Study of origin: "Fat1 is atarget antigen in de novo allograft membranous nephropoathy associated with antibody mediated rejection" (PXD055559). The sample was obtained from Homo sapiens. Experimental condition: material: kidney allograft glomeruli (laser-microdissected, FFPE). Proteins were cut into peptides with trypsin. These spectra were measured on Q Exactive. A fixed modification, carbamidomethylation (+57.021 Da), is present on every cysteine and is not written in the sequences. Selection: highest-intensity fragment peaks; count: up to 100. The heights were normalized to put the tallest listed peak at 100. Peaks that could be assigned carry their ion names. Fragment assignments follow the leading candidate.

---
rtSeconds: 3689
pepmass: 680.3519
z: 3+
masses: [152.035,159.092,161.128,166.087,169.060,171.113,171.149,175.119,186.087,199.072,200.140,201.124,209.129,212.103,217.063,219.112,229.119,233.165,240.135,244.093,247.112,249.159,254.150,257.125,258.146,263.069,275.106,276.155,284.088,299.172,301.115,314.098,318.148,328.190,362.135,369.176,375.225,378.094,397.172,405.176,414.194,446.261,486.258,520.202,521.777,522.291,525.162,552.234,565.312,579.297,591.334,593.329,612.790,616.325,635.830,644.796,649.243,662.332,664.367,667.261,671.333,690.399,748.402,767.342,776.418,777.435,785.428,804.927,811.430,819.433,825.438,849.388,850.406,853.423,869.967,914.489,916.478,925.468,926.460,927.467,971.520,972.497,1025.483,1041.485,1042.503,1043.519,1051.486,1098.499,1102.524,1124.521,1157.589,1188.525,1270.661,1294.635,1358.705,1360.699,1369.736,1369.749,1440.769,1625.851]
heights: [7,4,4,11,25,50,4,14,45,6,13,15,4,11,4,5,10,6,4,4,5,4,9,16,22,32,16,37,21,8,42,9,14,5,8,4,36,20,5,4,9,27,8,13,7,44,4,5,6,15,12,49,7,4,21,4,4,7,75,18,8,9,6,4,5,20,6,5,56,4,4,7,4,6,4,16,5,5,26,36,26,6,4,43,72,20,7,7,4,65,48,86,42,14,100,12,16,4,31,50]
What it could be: unknown
Measured neutral mass: 2038.034 Da